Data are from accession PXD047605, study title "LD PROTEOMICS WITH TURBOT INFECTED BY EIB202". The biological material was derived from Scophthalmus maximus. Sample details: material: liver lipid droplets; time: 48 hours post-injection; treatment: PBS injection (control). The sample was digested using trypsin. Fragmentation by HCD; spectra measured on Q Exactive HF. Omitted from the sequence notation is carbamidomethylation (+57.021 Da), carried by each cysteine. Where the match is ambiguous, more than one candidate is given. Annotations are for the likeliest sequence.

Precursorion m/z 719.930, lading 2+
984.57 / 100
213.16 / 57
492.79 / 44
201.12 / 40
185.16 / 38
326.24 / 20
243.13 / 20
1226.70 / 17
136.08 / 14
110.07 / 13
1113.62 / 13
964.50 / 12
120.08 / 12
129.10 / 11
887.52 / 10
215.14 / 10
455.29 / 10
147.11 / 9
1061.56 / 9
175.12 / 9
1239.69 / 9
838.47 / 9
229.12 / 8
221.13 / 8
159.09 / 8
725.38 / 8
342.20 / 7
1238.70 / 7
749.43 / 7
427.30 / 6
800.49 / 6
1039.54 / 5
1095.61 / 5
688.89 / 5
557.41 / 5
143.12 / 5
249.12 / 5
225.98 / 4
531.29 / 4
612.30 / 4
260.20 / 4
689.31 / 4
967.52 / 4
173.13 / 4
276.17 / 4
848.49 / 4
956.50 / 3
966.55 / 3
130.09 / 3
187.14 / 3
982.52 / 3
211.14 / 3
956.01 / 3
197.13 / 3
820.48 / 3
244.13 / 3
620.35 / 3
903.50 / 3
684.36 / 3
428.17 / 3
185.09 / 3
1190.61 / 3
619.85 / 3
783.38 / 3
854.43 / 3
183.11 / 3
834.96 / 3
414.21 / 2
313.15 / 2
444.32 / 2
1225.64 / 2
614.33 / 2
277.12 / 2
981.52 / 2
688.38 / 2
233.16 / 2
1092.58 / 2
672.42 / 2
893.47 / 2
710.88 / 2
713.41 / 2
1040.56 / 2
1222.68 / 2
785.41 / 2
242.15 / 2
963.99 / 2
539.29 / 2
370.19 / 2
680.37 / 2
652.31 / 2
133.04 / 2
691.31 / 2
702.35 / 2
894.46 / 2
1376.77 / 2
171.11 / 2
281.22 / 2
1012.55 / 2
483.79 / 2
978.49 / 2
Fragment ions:
ion	m/z
y1-H2O	129.10
y1-NH3	130.09
y1	147.11
PS internal	185.09
a2	185.16
DI-CO internal	201.12
b2	213.16
LE-CO internal	215.14
DI internal	229.12
LE internal	243.13
y2	260.20
PSGA internal	313.15
b3	326.24
VLE internal	342.20
y4-NH3	427.30
y4	444.32
b4	455.29
y10-H2O 2+	483.79
y10 2+	492.79
y5	557.41
y6	672.42
b8-H2O	749.43
y8	800.49
y9	887.52
y10-H2O	966.55
y10	984.57
y11-H2O	1095.61
y11	1113.62
y12	1226.70
Peptide call: LVLEPSGADIALLK - firm
Modifications: none; Chemical formula: C66H115N15O20; Monoisotopic mass: 1437.8443 Da; Backbone bonds with an ion: 10 of 13; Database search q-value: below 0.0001; Neutral mass: 1437.845 Da